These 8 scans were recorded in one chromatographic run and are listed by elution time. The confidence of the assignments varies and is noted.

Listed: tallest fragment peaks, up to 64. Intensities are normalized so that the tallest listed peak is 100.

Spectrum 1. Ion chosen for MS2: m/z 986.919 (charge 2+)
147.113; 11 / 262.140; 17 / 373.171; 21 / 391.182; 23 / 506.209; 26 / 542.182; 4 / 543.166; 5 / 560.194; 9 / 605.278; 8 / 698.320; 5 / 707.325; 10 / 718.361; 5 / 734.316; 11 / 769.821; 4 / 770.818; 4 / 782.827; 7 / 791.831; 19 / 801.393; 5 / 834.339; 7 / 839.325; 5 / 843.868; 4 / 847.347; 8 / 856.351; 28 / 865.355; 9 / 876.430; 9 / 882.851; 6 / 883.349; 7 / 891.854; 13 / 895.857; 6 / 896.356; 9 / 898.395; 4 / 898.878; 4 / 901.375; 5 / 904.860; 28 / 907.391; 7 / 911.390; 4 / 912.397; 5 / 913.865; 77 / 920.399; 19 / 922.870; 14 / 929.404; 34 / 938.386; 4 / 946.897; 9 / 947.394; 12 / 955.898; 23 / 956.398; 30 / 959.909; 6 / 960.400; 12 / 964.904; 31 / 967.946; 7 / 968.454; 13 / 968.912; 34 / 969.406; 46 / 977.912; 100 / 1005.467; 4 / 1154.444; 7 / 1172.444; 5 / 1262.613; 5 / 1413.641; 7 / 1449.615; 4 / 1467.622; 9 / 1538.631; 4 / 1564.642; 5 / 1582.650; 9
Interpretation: no peptide assigned
Measured neutral mass: 1971.823 Da

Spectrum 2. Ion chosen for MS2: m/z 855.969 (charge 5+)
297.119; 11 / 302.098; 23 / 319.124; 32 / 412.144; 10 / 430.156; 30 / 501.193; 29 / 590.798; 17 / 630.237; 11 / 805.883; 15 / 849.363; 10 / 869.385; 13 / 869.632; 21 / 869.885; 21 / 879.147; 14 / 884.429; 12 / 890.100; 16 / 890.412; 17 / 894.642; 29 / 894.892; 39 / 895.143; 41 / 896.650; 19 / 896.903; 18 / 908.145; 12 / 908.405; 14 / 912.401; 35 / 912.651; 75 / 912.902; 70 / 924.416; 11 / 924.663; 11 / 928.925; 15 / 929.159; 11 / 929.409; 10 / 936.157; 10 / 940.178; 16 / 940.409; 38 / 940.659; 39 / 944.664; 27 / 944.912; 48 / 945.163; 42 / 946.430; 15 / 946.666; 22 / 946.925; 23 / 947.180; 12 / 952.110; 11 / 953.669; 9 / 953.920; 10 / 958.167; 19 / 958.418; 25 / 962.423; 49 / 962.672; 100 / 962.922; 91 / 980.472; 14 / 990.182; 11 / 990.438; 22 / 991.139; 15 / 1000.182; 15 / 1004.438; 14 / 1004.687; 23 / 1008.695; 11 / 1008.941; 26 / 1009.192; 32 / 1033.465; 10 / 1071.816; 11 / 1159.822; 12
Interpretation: DEGQAEATNM(ox)DEDADGKKEQTDDGVSVEDTVM(ox)KENVESK
How sure: 90%
Bonds covered: 11 of 38 | Measured neutral mass: 4274.809 Da | Order not fixed by the main ion series: D1-G3, A7-M10, E12-D13, A14-D15, G16-V25, S26-D29, T30-V31, M32-K39
Fragment matches:
* 980.47 = y(8)
* 590.80 = y(10)^2+
* 805.88 = y(14)^2+
* 890.10 = y(24)^3+
* 952.11 = y(26)^3+
* 1033.47 = y(28)^3+
* 1071.82 = y(29)^3+
* 302.10 = b(3)
* 430.16 = b(4)
* 501.19 = b(5)
* 630.24 = b(6)
* 412.14 = b(4)-18

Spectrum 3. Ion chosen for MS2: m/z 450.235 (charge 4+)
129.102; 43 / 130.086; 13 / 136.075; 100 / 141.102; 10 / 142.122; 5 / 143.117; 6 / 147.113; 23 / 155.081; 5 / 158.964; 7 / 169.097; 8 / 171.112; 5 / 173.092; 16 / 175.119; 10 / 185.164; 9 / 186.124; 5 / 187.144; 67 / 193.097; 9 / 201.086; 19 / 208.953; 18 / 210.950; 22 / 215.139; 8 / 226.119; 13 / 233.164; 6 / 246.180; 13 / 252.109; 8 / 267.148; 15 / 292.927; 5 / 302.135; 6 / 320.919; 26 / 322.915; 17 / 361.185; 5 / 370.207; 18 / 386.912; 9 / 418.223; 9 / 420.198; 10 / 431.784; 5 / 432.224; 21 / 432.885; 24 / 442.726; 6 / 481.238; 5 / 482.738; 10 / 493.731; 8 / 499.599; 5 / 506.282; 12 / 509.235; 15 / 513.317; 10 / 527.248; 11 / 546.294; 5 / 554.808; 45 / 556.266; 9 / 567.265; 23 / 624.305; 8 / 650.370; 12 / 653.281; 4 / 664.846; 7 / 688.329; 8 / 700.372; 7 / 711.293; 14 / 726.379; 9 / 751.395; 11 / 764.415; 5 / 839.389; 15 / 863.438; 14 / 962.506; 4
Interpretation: AETPAGYPC[+45.9877]IRPIHVK
How sure: 90%
Measured neutral mass: 1796.911 Da
Fragment matches:
* 147.11 = y(1)
* 246.18 = y(2)
* 431.78 = y(7)^2+
* 506.28 = y(8)^2+
* 554.81 = y(9)^2+
* 370.21 = y(9)^3+
* 664.85 = y(11)^2+
* 700.37 = y(12)^2+
* 499.60 = y(13)^3+
* 201.09 = b(2)
* 302.14 = b(3)
* 527.25 = b(6)
* 129.10 = y(1)-18
* 130.09 = y(1)-17
* 546.29 = y(9)-17^2+
* 509.24 = b(6)-18
* 173.09 = a(2)
* 226.12 = int PAG
* 726.38 = int PC[+45.9877]IRPI
* 136.08 = Imm-Y

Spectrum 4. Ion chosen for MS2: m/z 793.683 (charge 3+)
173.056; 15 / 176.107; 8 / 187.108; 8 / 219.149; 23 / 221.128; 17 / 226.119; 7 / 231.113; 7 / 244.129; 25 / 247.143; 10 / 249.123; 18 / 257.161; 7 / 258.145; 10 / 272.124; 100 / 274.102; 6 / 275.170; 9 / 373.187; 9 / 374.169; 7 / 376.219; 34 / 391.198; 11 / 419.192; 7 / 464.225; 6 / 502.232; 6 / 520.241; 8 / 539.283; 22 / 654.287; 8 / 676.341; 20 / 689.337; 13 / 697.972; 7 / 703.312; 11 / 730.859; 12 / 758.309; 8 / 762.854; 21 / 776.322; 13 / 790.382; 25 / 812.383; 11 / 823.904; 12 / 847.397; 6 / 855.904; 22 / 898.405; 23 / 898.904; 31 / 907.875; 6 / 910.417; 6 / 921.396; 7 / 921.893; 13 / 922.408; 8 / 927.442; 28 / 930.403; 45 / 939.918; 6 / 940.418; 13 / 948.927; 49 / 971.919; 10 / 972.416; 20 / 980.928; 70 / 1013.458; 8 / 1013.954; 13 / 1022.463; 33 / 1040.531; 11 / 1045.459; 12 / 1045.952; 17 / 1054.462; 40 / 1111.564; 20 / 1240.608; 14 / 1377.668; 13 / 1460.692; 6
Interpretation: GDVFTC[+45.9877]SVM[+15.9949]HEALHNHYTQK
How sure: 90%
Measured neutral mass: 2378.027 Da
Fragment matches:
* 275.17 = y(2)
* 376.22 = y(3)
* 539.28 = y(4)
* 676.34 = y(5)
* 790.38 = y(6)
* 927.44 = y(7)
* 464.23 = y(7)^2+
* 1040.53 = y(8)
* 1111.56 = y(9)
* 1240.61 = y(10)
* 1377.67 = y(11)
* 689.34 = y(11)^2+
* 762.85 = y(12)^2+
* 812.38 = y(13)^2+
* 855.90 = y(14)^2+
* 930.40 = y(15)^2+
* 980.93 = y(16)^2+
* 1054.46 = y(17)^2+
* 703.31 = y(17)^3+
* 173.06 = b(2)
* 272.12 = b(3)
* 419.19 = b(4)
* 520.24 = b(5)
* 257.16 = y(2)-18
* 258.15 = y(2)-17
* 910.42 = y(7)-17
* 730.86 = y(12)-64^2+
* 823.90 = y(14)-64^2+
* 847.40 = y(14)-17^2+
* 898.41 = y(15)-64^2+
* 921.40 = y(15)-18^2+
* 921.89 = y(15)-17^2+
* 948.93 = y(16)-64^2+
* 971.92 = y(16)-18^2+
* 972.42 = y(16)-17^2+
* 1022.46 = y(17)-64^2+
* 1045.46 = y(17)-18^2+
* 1045.95 = y(17)-17^2+
* 502.23 = b(5)-18
* 244.13 = a(3)
* 391.20 = a(4)
* 187.11 = int SV
* 219.15 = int VF-28
* 221.13 = int FT-28
* 231.11 = int FT-18
* 247.14 = int VF
* 249.12 = int FT
* 898.90 = y(15)-64^2+ iso1

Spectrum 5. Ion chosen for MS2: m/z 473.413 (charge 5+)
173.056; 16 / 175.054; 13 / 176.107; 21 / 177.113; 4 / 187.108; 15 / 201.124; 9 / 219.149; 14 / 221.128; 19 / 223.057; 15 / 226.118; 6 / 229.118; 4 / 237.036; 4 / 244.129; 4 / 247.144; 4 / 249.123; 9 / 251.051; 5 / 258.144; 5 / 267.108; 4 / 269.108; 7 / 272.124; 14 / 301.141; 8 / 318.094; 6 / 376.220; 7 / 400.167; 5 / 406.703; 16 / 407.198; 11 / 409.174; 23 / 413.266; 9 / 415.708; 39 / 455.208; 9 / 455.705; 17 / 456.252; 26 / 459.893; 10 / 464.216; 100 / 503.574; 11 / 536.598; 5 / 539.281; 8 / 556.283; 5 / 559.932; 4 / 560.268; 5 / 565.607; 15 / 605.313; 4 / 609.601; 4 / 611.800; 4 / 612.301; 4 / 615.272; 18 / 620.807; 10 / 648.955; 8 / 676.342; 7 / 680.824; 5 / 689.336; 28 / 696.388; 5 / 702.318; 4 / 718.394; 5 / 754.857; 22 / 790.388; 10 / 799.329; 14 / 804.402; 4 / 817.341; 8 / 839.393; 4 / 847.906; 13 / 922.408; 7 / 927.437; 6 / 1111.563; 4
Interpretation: GDVFTC[+45.9877]SVMHEALHNHYTQK
How sure: 90%
Measured neutral mass: 2362.029 Da
Fragment matches:
* 376.22 = y(3)
* 539.28 = y(4)
* 676.34 = y(5)
* 226.12 = y(5)^3+
* 790.39 = y(6)
* 927.44 = y(7)
* 1111.56 = y(9)
* 556.28 = y(9)^2+
* 620.81 = y(10)^2+
* 689.34 = y(11)^2+
* 459.89 = y(11)^3+
* 754.86 = y(12)^2+
* 503.57 = y(12)^3+
* 536.60 = y(13)^3+
* 847.91 = y(14)^2+
* 565.61 = y(14)^3+
* 922.41 = y(15)^2+
* 615.27 = y(15)^3+
* 648.96 = y(16)^3+
* 173.06 = b(2)
* 272.12 = b(3)
* 258.14 = y(2)-17
* 611.80 = y(10)-18^2+
* 680.82 = y(11)-17^2+
* 839.39 = y(14)-17^2+
* 244.13 = a(3)
* 187.11 = int SV
* 219.15 = int VF-28
* 221.13 = int FT-28
* 223.06 = int TC[+45.9877]-28
* 237.04 = int C[+45.9877]S
* 247.14 = int VF
* 249.12 = int FT
* 251.05 = int TC[+45.9877]
* 267.11 = int HE
* 269.11 = int MH
* 455.21 = int SVMH
* 612.30 = y(10)-18^2+ iso1

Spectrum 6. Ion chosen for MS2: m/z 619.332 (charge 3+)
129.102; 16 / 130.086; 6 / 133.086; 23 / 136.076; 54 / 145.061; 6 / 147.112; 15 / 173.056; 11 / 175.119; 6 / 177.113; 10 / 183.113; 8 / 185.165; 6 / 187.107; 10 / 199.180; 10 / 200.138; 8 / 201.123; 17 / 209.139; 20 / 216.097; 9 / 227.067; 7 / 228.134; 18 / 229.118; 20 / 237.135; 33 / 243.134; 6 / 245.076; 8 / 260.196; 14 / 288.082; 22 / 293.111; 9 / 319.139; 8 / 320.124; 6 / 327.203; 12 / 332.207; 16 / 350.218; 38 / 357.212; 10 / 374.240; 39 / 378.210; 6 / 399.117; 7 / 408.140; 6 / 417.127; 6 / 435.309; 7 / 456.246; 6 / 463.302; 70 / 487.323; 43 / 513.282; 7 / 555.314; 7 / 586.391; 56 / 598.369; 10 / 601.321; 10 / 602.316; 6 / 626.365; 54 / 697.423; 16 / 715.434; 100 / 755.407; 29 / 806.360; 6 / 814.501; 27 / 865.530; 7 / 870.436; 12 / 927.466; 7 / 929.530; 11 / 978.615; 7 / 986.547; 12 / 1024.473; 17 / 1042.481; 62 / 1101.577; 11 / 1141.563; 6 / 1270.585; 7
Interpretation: HVILYEDGDVEVLNLK
How sure: 99%
Bonds covered: 14 of 15 | Measured neutral mass: 1854.974 Da | Order not fixed by the main ion series: H1-V2
Fragment matches:
* 147.11 = y(1)
* 260.20 = y(2)
* 374.24 = y(3)
* 487.32 = y(4)
* 586.39 = y(5)
* 715.43 = y(6)
* 814.50 = y(7)
* 929.53 = y(8)
* 986.55 = y(9)
* 1101.58 = y(10)
* 237.14 = b(2)
* 350.22 = b(3)
* 463.30 = b(4)
* 626.37 = b(5)
* 755.41 = b(6)
* 378.21 = b(6)^2+
* 870.44 = b(7)
* 1042.48 = b(9)
* 1270.59 = b(11)
* 129.10 = y(1)-18
* 130.09 = y(1)-17
* 357.21 = y(3)-17
* 697.42 = y(6)-18
* 332.21 = b(3)-18
* 1024.47 = b(9)-18
* 209.14 = a(2)
* 435.31 = a(4)
* 598.37 = a(5)
* 145.06 = int DG-28
* 173.06 = int DG
* 200.14 = int LN-28
* 201.12 = int VE-28
* 227.07 = int ED-18
* 228.13 = int LN
* 229.12 = int VE
* 245.08 = int ED
* 288.08 = int DGD
* 293.11 = int YE
* 327.20 = int VLN
* 408.14 = int YED
* 417.13 = int EDGD
* 456.25 = int EVLN
* 136.08 = Imm-Y

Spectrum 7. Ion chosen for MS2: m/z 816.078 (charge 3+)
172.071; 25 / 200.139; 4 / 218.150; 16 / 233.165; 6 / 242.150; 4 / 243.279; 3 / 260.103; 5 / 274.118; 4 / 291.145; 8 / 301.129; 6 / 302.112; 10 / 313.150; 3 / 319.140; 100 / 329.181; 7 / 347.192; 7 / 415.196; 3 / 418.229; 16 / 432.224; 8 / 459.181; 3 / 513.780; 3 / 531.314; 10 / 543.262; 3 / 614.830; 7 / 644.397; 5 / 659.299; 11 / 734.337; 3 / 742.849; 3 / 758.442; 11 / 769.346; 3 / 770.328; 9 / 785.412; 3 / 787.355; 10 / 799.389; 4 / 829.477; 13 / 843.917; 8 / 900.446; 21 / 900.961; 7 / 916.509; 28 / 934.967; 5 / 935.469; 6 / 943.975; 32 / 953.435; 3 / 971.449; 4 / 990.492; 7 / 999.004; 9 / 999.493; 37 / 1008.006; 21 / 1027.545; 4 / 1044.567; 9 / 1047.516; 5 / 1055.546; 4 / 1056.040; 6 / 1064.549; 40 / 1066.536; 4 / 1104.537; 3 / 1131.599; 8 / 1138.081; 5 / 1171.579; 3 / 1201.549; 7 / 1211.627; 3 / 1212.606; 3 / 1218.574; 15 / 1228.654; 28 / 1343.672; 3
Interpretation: NGFIQSLK(succ)DDPSQSANLLAEAK
How sure: 99%
Bonds covered: 18 of 21 | Taxon: Staphylococcus aureus | Measured neutral mass: 2445.212 Da | Order not fixed by the main ion series: N1-G2, K8-D9, A21-K22
Fragment matches:
* 218.15 = y(2)
* 347.19 = y(3)
* 418.23 = y(4)
* 531.31 = y(5)
* 644.40 = y(6)
* 758.44 = y(7)
* 829.48 = y(8)
* 916.51 = y(9)
* 1044.57 = y(10)
* 1131.60 = y(11)
* 1228.65 = y(12)
* 614.83 = y(12)^2+
* 1343.67 = y(13)
* 843.92 = y(15)^2+
* 900.45 = y(16)^2+
* 943.98 = y(17)^2+
* 1008.01 = y(18)^2+
* 1064.55 = y(19)^2+
* 1138.08 = y(20)^2+
* 172.07 = b(2)
* 319.14 = b(3)
* 432.22 = b(4)
* 200.14 = y(2)-18
* 329.18 = y(3)-18
* 1027.55 = y(10)-17
* 513.78 = y(10)-18^2+
* 1211.63 = y(12)-17
* 934.97 = y(17)-18^2+
* 999.49 = y(18)-17^2+
* 301.13 = b(3)-18
* 302.11 = b(3)-17
* 415.20 = b(4)-17
* 291.15 = a(3)
* 242.15 = int IQ
* 313.15 = int PSQ
* 935.47 = y(17)-18^2+ iso1

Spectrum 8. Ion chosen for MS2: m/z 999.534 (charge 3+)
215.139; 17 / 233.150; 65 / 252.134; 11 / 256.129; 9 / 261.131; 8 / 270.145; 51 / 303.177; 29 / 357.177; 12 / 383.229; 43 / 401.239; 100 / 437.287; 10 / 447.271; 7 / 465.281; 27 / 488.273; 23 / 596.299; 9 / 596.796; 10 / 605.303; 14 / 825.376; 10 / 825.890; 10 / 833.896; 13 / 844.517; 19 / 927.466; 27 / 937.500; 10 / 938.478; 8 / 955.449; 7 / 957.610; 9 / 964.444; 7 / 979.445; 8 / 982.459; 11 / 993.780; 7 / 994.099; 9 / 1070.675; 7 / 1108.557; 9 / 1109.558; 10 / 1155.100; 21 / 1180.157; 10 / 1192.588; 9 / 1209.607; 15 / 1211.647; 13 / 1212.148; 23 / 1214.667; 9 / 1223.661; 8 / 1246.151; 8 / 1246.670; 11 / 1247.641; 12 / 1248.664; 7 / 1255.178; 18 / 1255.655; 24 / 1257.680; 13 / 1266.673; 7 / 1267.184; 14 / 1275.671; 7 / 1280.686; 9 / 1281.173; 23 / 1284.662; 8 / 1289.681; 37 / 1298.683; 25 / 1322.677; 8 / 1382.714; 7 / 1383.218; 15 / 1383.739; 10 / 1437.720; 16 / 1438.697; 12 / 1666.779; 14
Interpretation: unassigned
Measured neutral mass: 2995.580 Da

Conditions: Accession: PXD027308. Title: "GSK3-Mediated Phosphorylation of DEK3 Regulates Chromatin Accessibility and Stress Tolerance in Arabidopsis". Sampled organism(s): Arabidopsis thaliana. Sample details: material: seedling nuclei; time: 10 days old; genotype: DEK3-GFP wild type; treatment: GFP immunoprecipitation; extract: anti-GFP pull-down of cross-linked nuclear extract. Digestion of the proteins employed trypsin. How were the spectra acquired? On Q Exactive, using HCD.